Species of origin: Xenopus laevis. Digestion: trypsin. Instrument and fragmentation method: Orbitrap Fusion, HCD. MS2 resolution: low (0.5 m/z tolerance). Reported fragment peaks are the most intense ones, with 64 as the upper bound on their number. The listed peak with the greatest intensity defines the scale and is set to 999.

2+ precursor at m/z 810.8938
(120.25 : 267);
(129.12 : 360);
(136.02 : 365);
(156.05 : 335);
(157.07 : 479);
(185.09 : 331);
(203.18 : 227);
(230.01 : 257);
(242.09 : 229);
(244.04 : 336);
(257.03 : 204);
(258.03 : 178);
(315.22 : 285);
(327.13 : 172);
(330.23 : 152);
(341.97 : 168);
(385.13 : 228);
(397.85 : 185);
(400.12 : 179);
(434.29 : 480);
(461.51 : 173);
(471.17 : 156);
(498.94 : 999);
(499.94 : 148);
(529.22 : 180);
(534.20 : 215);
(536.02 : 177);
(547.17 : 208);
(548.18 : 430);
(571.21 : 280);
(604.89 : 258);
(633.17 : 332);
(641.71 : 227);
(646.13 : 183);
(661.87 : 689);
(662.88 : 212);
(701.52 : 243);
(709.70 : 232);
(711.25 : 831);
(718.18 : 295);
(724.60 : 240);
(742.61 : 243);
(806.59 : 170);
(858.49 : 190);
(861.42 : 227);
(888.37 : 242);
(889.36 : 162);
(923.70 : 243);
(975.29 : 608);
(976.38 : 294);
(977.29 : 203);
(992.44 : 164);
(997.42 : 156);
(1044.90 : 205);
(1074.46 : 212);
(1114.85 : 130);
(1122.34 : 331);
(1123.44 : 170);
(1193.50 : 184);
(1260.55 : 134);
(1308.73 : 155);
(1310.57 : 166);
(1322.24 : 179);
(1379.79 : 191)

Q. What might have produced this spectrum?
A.
  ALQDAFSGLFWQTH (confidence 0.99)

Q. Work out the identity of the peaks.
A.
y1	156.05
y2	257.03
y3	385.13
y4	571.21
y5	718.18
y7	888.37
y8	975.29
y9	1122.34
y10	1193.50
y11	1308.73
b2	185.09
b5	498.94
b6	646.13
a2	157.07
a4	400.12
a5	471.17
b5 isotope	499.94
y7 isotope	889.36
y8 isotope	976.38
y9 isotope	1123.44

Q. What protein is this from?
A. CDK-activating kinase assembly factor MAT1 (mnat1, P51951), residues 296 to 309.